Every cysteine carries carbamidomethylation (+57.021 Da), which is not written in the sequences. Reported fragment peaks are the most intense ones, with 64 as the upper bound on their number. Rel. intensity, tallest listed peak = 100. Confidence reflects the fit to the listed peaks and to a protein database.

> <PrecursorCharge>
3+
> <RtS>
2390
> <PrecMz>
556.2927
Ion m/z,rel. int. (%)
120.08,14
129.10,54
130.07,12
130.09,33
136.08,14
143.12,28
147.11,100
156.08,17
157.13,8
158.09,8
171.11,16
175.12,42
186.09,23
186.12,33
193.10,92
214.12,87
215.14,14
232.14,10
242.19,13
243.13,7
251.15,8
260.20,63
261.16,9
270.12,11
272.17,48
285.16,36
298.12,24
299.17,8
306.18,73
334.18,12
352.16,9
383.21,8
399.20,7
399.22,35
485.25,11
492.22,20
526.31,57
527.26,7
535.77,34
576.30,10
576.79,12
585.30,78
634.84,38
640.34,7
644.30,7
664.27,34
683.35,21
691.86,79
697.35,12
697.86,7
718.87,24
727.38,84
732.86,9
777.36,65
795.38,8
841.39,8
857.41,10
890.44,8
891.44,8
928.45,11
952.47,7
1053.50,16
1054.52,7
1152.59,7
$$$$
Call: [Carbamyl]-GLANVVTGDRDHLTR
Estimated confidence: high
Modifications: carbamylation on the N-terminus
Molecular formula: C68H115N25O24
Theoretical neutral mass: 1665.8547 Da
Precursor mass error: +1.0 ppm
Intensity explained: 46%
Bond coverage: 9 of 14
Protein: Aldehyde dehydrogenase family 16 member A1 (ALDH16A1, Q8IZ83)
Position in protein: 717-731
Measured neutral mass: 1665.856 Da
Order taken from the database: G1-L2, G8-D9, R10-D11, H12-T14
Labelled peaks: 158.09 -> y1-NH3; 175.12 -> y1; 186.09 -> internal AN; 186.12 -> a2; 214.12 -> b2; 215.14 -> internal LT; 251.15 -> internal HL; 285.16 -> b3; 299.17 -> internal LAN; 399.20 -> b4; 399.22 -> y6(2+); 485.25 -> y8(2+); 526.31 -> y4; 527.26 -> y9-NH3(2+); 535.77 -> y9(2+); 576.30 -> y10-H2O(2+); 576.79 -> y10-NH3(2+); 585.30 -> y10(2+); 634.84 -> y11(2+); 683.35 -> y12-NH3(2+); 691.86 -> y12(2+); 718.87 -> y13-NH3(2+); 727.38 -> y13(2+); 1053.50 -> y9-NH3

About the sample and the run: Sample origin: Homo sapiens. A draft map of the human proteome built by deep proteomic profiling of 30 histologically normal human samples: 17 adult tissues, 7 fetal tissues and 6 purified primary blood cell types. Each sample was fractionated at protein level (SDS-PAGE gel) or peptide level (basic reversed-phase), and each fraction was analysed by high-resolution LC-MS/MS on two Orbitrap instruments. The sample: clinical group: histologically normal; time: adult; material: monocytes; extract: basic reversed-phase peptide fractionation; method: basic reversed-phase fractionation, LTQ Orbitrap Elite; fraction: 08. For these spectra the fragmentation method was HCD.